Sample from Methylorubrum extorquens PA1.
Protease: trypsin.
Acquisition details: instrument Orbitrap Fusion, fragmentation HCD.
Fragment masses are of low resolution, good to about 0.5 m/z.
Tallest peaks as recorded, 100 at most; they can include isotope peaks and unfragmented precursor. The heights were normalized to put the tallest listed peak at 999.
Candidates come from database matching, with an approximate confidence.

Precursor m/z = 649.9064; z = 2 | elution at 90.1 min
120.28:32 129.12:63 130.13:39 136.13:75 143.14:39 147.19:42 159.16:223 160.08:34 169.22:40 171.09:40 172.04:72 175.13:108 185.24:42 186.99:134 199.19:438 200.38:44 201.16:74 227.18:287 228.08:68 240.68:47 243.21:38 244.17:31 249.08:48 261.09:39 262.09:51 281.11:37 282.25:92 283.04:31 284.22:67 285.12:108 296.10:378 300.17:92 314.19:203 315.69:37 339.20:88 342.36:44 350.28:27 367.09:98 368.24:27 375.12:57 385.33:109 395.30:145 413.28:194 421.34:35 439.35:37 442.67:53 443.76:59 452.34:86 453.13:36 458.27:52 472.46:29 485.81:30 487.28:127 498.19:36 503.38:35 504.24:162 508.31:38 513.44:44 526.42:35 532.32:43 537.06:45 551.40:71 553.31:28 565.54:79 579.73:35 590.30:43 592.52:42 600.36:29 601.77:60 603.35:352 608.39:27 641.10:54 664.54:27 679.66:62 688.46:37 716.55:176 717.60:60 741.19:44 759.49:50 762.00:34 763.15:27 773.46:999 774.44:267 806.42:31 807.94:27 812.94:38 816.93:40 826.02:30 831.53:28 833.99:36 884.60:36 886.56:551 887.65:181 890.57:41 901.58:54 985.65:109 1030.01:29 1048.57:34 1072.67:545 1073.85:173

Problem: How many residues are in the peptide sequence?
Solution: It has 12 residues.

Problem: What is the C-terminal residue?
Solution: Arginine (R).

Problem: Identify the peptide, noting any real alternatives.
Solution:
  LLSVIGLVEISR	almost certain

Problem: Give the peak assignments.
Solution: y1 = 175.13, a2 = 199.19, b2 = 227.18, y2 = 262.09, b3-H2O = 296.10, b3 = 314.19, a4 = 385.33, b4-H2O = 395.30, b4 = 413.28, y4-NH3 = 487.28, y4 = 504.24, b5-H2O = 508.31, b5 = 526.42, y5 = 603.35, y6 = 716.55, y6 13C = 717.60, y7 = 773.46, y7 13C = 774.44, y8 = 886.56, y8 13C = 887.65, y9 = 985.65, y10 = 1072.67, y10 13C = 1073.85

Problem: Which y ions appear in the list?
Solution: y1, y2, y4, y5, y6, y7, y8, y9 and y10.